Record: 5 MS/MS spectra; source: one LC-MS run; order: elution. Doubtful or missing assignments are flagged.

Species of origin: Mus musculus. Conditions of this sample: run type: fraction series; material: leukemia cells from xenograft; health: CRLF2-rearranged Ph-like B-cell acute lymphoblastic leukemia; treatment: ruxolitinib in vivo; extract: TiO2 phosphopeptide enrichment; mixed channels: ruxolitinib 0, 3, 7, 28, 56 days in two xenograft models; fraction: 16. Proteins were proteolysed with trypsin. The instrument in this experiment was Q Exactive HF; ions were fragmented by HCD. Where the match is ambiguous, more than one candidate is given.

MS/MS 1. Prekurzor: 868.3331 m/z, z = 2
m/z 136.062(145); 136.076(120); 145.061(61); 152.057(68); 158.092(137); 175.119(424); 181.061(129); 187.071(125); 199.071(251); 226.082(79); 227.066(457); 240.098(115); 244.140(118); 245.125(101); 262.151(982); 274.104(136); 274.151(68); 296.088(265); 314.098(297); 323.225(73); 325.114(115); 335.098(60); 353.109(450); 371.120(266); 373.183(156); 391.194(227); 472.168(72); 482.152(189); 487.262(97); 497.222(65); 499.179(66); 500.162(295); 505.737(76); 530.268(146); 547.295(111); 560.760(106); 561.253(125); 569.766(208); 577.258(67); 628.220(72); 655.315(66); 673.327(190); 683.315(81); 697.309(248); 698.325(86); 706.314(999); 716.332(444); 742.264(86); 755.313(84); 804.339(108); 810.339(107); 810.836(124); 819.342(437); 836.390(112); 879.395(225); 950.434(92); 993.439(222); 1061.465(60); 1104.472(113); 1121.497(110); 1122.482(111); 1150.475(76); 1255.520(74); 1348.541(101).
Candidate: (ac)-S(ph)DSGEQNYGERESR (60%) / (ac)-SDS(ph)GEQNYGERESR (40%)
Explained peaks, taking the likeliest candidate:
m/z 136.062(145) ?; 136.076(120) Y immonium; 145.061(61) int SG; 152.057(68) ?; 158.092(137) y1-NH3; 175.119(424) y1; 181.061(129) ?; 187.071(125) int GE; 199.071(251) ?; 226.082(79) ?; 227.066(457) b2-H3PO4; 240.098(115) ?; 244.140(118) y2-H2O; 245.125(101) y2-NH3; 262.151(982) y2; 274.104(136) int SGE; 274.151(68) ?; 296.088(265) ?; 314.098(297) b3-H3PO4; 323.225(73) ?; 325.114(115) ?; 335.098(60) ?; 353.109(450) ?; 371.120(266) b4-H3PO4; 373.183(156) y3-H2O; 391.194(227) y3; 472.168(72) ?; 482.152(189) ?; 487.262(97) ?; 497.222(65) y8-NH3 2+; 499.179(66) ?; 500.162(295) b5-H3PO4; 505.737(76) y8 2+; 530.268(146) y4-NH3; 547.295(111) y4; 560.760(106) y9-H2O 2+; 561.253(125) y9-NH3 2+; 569.766(208) y9 2+; 577.258(67) ?; 628.220(72) b6-H3PO4; 655.315(66) ?; 673.327(190) ?; 683.315(81) ?; 697.309(248) y12-H2O 2+; 698.325(86) ?; 706.314(999) y12 2+; 716.332(444) y6-NH3; 742.264(86) b7-H3PO4; 755.313(84) y13-NH3 2+; 804.339(108) ?; 810.339(107) ?; 810.836(124) ?; 819.342(437) parent-H3PO4 2+; 836.390(112) ?; 879.395(225) y7-NH3; 950.434(92) ?; 993.439(222) y8-NH3; 1061.465(60) ?; 1104.472(113) ?; 1121.497(110) y9-NH3; 1122.482(111) ?; 1150.475(76) ?; 1255.520(74) ?; 1348.541(101) ?.

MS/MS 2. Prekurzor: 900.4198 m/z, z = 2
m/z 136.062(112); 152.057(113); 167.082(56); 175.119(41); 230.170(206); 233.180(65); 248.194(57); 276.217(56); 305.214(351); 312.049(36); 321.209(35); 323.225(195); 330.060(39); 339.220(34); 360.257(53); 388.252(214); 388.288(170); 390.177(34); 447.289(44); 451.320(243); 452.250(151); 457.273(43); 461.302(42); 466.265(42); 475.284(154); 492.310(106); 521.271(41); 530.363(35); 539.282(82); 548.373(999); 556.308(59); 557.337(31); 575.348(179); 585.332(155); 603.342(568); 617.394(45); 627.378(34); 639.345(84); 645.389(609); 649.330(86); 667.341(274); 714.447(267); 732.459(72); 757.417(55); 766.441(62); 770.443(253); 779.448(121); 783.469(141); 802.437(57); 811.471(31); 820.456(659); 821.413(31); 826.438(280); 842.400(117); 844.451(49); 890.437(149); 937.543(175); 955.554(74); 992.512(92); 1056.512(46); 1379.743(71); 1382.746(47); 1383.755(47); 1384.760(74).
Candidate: (tmtpro)-M(ox)SQPGS(ph)PS(ph)PK(tmtpro) (99%)
Explained peaks:
m/z 136.062(112) ?; 152.057(113) ?; 167.082(56) ?; 175.119(41) ?; 230.170(206) ?; 233.180(65) ?; 248.194(57) ?; 276.217(56) ?; 305.214(351) intact tag; 312.049(36) ?; 321.209(35) ?; 323.225(195) ?; 330.060(39) ?; 339.220(34) ?; 360.257(53) ?; 388.252(214) ?; 388.288(170) ?; 390.177(34) ?; 447.289(44) ?; 451.320(243) y1; 452.250(151) b1; 457.273(43) ?; 461.302(42) ?; 466.265(42) ?; 475.284(154) b2-CH4SO; 492.310(106) ?; 521.271(41) b2-H2O; 530.363(35) y2-H2O; 539.282(82) b2; 548.373(999) y2; 556.308(59) ?; 557.337(31) ?; 575.348(179) ?; 585.332(155) ?; 603.342(568) b3-CH4SO; 617.394(45) y3-H3PO4; 627.378(34) ?; 639.345(84) a3; 645.389(609) ?; 649.330(86) b3-H2O; 667.341(274) b3; 714.447(267) y4-H3PO4; 732.459(72) ?; 757.417(55) b5-CH4SO; 766.441(62) ?; 770.443(253) ?; 779.448(121) ?; 783.469(141) ?; 802.437(57) ?; 811.471(31) ?; 820.456(659) ?; 821.413(31) b5; 826.438(280) ?; 842.400(117) ?; 844.451(49) ?; 890.437(149) b6-H3PO4; 937.543(175) ?; 955.554(74) ?; 992.512(92) ?; 1056.512(46) ?; 1379.743(71) ?; 1382.746(47) ?; 1383.755(47) ?; 1384.760(74) ?.

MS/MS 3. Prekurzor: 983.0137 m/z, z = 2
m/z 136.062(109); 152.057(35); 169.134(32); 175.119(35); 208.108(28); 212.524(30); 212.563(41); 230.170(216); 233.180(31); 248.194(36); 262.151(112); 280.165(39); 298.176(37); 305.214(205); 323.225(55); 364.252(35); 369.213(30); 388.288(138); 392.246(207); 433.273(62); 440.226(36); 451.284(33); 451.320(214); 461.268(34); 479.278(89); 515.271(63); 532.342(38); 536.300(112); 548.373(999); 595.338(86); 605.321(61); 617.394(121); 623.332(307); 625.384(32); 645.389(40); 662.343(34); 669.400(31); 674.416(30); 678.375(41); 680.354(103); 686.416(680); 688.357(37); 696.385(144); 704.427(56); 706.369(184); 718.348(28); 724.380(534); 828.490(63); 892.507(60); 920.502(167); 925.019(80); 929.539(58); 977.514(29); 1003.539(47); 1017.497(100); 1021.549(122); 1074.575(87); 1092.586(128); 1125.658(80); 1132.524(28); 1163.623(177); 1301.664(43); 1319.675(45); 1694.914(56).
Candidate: (tmtpro)-SSGSTPVTAASS(ph)PK(tmtpro) (98%)
Explained peaks:
m/z 136.062(109) ?; 152.057(35) ?; 169.134(32) ?; 175.119(35) ?; 208.108(28) ?; 212.524(30) ?; 212.563(41) ?; 230.170(216) ?; 233.180(31) ?; 248.194(36) ?; 262.151(112) ?; 280.165(39) int TPV-H2O; 298.176(37) int TPV; 305.214(205) intact tag; 323.225(55) ?; 364.252(35) a1; 369.213(30) int PVTA; 388.288(138) ?; 392.246(207) b1; 433.273(62) ?; 440.226(36) ?; 451.284(33) a2; 451.320(214) y1; 461.268(34) b2-H2O; 479.278(89) b2; 515.271(63) ?; 532.342(38) ?; 536.300(112) b3; 548.373(999) y2; 595.338(86) a4; 605.321(61) b4-H2O; 617.394(121) y3-H3PO4; 623.332(307) b4; 625.384(32) ?; 645.389(40) ?; 662.343(34) ?; 669.400(31) ?; 674.416(30) ?; 678.375(41) ?; 680.354(103) ?; 686.416(680) ?; 688.357(37) ?; 696.385(144) a5; 704.427(56) y4-H3PO4; 706.369(184) b5-H2O; 718.348(28) ?; 724.380(534) b5; 828.490(63) ?; 892.507(60) a7; 920.502(167) b7; 925.019(80) ?; 929.539(58) ?; 977.514(29) ?; 1003.539(47) b8-H2O; 1017.497(100) ?; 1021.549(122) b8; 1074.575(87) b9-H2O; 1092.586(128) b9; 1125.658(80) ?; 1132.524(28) ?; 1163.623(177) b10; 1301.664(43) ?; 1319.675(45) b12-H3PO4; 1694.914(56) ?.

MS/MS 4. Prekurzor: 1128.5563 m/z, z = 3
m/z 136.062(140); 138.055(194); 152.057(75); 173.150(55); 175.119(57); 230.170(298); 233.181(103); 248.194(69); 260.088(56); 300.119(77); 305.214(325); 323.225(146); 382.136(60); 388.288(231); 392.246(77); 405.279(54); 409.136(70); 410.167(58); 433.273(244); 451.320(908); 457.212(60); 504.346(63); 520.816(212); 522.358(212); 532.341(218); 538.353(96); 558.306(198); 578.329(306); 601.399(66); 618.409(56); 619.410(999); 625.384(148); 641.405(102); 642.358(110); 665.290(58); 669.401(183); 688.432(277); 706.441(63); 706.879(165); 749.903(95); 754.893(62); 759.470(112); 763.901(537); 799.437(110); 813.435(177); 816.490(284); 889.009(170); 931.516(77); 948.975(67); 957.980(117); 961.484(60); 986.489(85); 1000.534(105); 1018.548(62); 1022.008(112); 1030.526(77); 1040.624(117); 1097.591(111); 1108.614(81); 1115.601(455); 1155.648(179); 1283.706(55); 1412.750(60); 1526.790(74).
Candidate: (tmtpro)-SK(tmtpro)TDDQENVSSDGAQPSDGAS(ph)PAK(tmtpro) (99%)
Explained peaks:
m/z 136.062(140) ?; 138.055(194) ?; 152.057(75) ?; 173.150(55) ?; 175.119(57) ?; 230.170(298) ?; 233.181(103) ?; 248.194(69) ?; 260.088(56) int SDG; 300.119(77) int PSD; 305.214(325) intact tag; 323.225(146) ?; 382.136(60) ?; 388.288(231) ?; 392.246(77) b1; 405.279(54) ?; 409.136(70) ?; 410.167(58) ?; 433.273(244) ?; 451.320(908) y1; 457.212(60) ?; 504.346(63) y2-H2O; 520.816(212) b4 2+; 522.358(212) y2; 532.341(218) ?; 538.353(96) ?; 558.306(198) y9-H3PO4 2+; 578.329(306) b5 2+; 601.399(66) y3-H2O; 618.409(56) ?; 619.410(999) y3; 625.384(148) ?; 641.405(102) ?; 642.358(110) b6 2+; 665.290(58) ?; 669.401(183) ?; 688.432(277) y4-H3PO4; 706.441(63) ?; 706.879(165) b7 2+; 749.903(95) ?; 754.893(62) b8-H2O 2+; 759.470(112) y5-H3PO4; 763.901(537) b8 2+; 799.437(110) ?; 813.435(177) b9 2+; 816.490(284) y6-H3PO4; 889.009(170) ?; 931.516(77) y7-H3PO4; 948.975(67) b12-H2O 2+; 957.980(117) b12 2+; 961.484(60) ?; 986.489(85) b13 2+; 1000.534(105) ?; 1018.548(62) y8-H3PO4; 1022.008(112) b14 2+; 1030.526(77) ?; 1040.624(117) b4; 1097.591(111) ?; 1108.614(81) ?; 1115.601(455) y9-H3PO4; 1155.648(179) b5; 1283.706(55) b6; 1412.750(60) b7; 1526.790(74) b8.

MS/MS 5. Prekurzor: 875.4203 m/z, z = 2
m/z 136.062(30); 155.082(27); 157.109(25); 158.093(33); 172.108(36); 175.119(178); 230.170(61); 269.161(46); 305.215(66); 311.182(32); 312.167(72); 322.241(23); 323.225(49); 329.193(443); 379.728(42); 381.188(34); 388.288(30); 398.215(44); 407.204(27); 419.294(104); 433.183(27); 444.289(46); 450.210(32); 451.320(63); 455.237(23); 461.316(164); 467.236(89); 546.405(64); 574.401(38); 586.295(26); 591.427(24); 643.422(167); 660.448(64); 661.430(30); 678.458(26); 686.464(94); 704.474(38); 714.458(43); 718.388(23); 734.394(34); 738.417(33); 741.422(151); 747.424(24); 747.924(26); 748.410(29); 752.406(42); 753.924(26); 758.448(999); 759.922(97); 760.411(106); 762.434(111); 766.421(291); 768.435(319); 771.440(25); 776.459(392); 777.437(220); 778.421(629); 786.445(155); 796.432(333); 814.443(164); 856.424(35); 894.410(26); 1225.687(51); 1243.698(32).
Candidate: (tmtpro)-RIS(ph)DPLTSS(ph)PGR (95%)
Explained peaks:
m/z 136.062(30) ?; 155.082(27) ?; 157.109(25) y1-H2O; 158.093(33) y1-NH3; 172.108(36) ?; 175.119(178) y1; 230.170(61) ?; 269.161(46) ?; 305.215(66) intact tag; 311.182(32) y3-H2O; 312.167(72) y3-NH3; 322.241(23) ?; 323.225(49) ?; 329.193(443) y3; 379.728(42) ?; 381.188(34) ?; 388.288(30) ?; 398.215(44) y4-H3PO4; 407.204(27) ?; 419.294(104) ?; 433.183(27) ?; 444.289(46) ?; 450.210(32) ?; 451.320(63) ?; 455.237(23) ?; 461.316(164) b1; 467.236(89) ?; 546.405(64) a2; 574.401(38) b2; 586.295(26) y6-H3PO4; 591.427(24) ?; 643.422(167) b3-H3PO4; 660.448(64) ?; 661.430(30) ?; 678.458(26) ?; 686.464(94) ?; 704.474(38) ?; 714.458(43) ?; 718.388(23) ?; 734.394(34) ?; 738.417(33) ?; 741.422(151) ?; 747.424(24) ?; 747.924(26) ?; 748.410(29) ?; 752.406(42) ?; 753.924(26) ?; 758.448(999) b4-H3PO4; 759.922(97) ?; 760.411(106) ?; 762.434(111) ?; 766.421(291) ?; 768.435(319) ?; 771.440(25) ?; 776.459(392) ?; 777.437(220) ?; 778.421(629) ?; 786.445(155) ?; 796.432(333) y8-H3PO4; 814.443(164) ?; 856.424(35) b4; 894.410(26) y8; 1225.687(51) ?; 1243.698(32) ?.